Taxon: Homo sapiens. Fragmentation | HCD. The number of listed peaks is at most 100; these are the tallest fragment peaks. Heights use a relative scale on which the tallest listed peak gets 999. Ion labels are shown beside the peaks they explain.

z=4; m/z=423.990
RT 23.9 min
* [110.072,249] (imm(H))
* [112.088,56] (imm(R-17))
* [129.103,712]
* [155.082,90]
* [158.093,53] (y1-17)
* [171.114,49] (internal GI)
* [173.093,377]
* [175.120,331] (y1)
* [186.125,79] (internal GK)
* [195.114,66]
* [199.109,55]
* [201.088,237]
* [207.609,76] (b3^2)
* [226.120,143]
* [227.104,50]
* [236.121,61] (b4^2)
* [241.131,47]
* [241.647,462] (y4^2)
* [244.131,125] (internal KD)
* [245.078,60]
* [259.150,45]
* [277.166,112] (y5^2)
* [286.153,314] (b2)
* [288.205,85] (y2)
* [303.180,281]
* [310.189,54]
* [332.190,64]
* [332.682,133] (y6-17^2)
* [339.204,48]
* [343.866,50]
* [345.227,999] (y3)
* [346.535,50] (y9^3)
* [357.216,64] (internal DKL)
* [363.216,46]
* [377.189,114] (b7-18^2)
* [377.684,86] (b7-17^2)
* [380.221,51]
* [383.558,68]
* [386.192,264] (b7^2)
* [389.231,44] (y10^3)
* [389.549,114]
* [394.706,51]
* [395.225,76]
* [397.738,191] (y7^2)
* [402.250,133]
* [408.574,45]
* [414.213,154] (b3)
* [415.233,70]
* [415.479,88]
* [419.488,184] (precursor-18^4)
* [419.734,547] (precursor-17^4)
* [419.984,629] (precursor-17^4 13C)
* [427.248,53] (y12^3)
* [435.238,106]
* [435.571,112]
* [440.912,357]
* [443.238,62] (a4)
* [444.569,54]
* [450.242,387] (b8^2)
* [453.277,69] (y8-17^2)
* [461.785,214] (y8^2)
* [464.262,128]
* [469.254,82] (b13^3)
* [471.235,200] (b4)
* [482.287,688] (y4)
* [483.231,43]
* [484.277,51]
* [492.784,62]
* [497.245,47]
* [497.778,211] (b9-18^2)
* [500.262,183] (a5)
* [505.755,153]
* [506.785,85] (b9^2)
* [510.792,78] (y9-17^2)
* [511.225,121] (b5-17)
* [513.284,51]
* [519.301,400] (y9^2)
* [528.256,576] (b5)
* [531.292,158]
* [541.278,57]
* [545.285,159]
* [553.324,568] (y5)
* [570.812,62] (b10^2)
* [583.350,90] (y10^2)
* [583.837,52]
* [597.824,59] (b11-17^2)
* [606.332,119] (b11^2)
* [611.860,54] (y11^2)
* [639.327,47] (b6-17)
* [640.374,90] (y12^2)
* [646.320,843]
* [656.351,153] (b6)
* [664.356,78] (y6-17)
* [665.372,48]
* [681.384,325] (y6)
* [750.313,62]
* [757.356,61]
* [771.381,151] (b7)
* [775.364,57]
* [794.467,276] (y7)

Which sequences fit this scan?
* REQGGKDKLQAHGIR [near certain, 99%]

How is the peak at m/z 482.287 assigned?
m/z 482.287 is labelled y4, which refers to the last 4 residues (HGIR), charge 1+.

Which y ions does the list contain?
y1, y2, y3, y4, y5, y6, y7, y8, y9, y10, y11 and y12.

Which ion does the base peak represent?
The signal at m/z 345.227 corresponds to y3, namely the last 3 residues (GIR), charge 1+.

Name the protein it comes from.
Uridine 5'-monophosphate synthase (UMPS, P11172), residues 155 to 169.